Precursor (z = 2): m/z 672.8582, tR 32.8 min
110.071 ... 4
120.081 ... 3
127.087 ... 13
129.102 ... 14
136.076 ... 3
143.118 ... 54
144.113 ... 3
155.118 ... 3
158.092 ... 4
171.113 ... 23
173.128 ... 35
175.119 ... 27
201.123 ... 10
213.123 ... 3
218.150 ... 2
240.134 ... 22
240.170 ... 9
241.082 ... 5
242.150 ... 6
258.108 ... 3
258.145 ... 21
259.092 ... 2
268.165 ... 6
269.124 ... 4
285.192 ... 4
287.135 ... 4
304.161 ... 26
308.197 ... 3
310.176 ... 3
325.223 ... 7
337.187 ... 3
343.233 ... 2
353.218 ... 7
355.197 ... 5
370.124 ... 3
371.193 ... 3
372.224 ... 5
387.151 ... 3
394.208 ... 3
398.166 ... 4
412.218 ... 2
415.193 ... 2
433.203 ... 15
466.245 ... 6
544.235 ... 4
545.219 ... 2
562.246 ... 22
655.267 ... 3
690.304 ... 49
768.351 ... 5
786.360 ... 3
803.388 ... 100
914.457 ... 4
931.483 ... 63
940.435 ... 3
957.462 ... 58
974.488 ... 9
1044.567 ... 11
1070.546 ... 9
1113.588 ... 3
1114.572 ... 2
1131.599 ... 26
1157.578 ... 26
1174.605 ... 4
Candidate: GISIK[+43.0058]LQEEER
Reliability: about even
Next best: [+43.0058]-GISIKLQEEER [less likely]
The site of the modification is ambiguous.
Fragment annotation for the first candidate: y1 175.119, y2 304.161, y3 433.203, y4 562.246, y5 690.304, y6 803.388, y7 974.488, y9 1174.605, b2 171.113, b3 258.145, y1-NH3 158.092, y2-NH3 287.135, y3-H2O 415.193, y4-H2O 544.235, y4-NH3 545.219, y6-NH3 786.360, y7-NH3 957.462, y8-NH3 1070.546, y9-NH3 1157.578, b3-H2O 240.134, b4-H2O 353.218, a2 143.118, internal-IS-CO 173.128, internal-IS 201.123, internal-EE-H2O 241.082, internal-LQ 242.150, internal-QE 258.108, internal-EE 259.092, internal-IK[+43.0058] 285.192, internal-LQE 371.193, internal-SIK[+43.0058] 372.224, internal-QEE 387.151

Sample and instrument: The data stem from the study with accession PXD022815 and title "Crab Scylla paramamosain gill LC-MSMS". This one is from Scylla paramamosain. Proteolytic enzyme: trypsin. These are HCD spectra acquired on Orbitrap Fusion Lumos.